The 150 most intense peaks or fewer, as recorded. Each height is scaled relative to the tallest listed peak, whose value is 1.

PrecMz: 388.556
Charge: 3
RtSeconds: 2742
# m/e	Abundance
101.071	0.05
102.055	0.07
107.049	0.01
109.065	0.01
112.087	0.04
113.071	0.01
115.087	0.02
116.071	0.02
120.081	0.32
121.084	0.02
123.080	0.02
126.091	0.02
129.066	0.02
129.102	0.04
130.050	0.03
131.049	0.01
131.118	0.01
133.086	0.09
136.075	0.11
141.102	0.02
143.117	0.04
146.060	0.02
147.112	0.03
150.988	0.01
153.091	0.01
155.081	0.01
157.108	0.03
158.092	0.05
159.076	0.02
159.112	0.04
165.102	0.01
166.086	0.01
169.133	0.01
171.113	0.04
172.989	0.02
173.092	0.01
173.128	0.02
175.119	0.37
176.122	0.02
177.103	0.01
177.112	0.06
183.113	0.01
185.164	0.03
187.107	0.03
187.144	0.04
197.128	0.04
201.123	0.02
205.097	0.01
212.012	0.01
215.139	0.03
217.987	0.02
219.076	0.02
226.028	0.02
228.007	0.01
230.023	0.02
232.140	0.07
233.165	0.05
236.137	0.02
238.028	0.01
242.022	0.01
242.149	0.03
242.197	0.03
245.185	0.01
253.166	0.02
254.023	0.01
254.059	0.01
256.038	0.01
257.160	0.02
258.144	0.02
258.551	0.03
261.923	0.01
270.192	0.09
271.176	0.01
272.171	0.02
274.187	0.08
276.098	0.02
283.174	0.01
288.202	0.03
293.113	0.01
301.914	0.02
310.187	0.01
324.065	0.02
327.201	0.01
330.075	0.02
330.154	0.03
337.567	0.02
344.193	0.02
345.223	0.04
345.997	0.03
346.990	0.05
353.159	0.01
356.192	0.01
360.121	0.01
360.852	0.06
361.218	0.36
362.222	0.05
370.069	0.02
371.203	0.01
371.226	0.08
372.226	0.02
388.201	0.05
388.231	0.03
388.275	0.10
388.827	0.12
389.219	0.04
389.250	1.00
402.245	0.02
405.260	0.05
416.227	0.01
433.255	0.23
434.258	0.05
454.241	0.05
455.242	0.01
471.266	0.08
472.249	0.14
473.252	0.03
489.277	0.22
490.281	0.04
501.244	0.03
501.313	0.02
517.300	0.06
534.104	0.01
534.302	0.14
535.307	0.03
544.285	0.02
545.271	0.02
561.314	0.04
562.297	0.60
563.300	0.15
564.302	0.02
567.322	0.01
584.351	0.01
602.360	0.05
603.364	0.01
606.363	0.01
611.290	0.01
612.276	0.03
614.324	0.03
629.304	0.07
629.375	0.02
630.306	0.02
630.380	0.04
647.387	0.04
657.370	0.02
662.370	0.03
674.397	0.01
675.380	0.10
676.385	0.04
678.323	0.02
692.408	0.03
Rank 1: RIYELQSVR (0.99)
Modified residues: none
Calculated mass: 1162.6459 Da
Intensity explained: 47%
Backbone bonds with an ion: 7 of 8
From protein: Thrombospondin-like protein (M1TA62)
Species: Stylophora pistillata
Order not fixed by the main ion series: R1-I2
Peak labels: 101.07 = Q immonium, 102.06 = E immonium, 112.09 = R-NH3 immonium, 136.08 = Y immonium, 157.11 = y(1)-H2O, 158.09 = y(1)-NH3, 159.11 = internal SV-CO, 175.12 = y(1), 176.12 = y(1) 13C, 187.11 = internal SV, 236.14 = y(4)-H2O²⁺, 242.15 = internal LQ, 242.20 = a(2), 253.17 = b(2)-NH3, 257.16 = y(2)-NH3, 270.19 = b(2), 274.19 = y(2), 293.11 = internal YE, 344.19 = y(3)-NH3, 361.22 = y(3), 362.22 = y(3) 13C, 405.26 = a(3), 416.23 = b(3)-NH3, 433.26 = b(3), 434.26 = b(3) 13C, 471.27 = y(4)-H2O, 472.25 = y(4)-NH3, 473.25 = y(4)-NH3 13C, 489.28 = y(4), 490.28 = y(4) 13C, 534.30 = a(4), 535.31 = a(4) 13C, 544.29 = b(4)-H2O, 545.27 = b(4)-NH3, 562.30 = b(4), 563.30 = b(4) 13C, 564.30 = b(4) 13C2, 584.35 = y(5)-H2O, 602.36 = y(5), 603.36 = y(5) 13C, 647.39 = a(5), 657.37 = b(5)-H2O, 675.38 = b(5), 676.39 = b(5) 13C

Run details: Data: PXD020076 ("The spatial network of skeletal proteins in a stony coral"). Sample from Stylophora pistillata. Conditions of this sample: material: skeleton (cleaned skeletal powder); treatment: BS3 cross-linking; extract: EDTA-insoluble skeletal organic matrix. enzyme=trypsin. What were the spectra measured on? Q Exactive HF.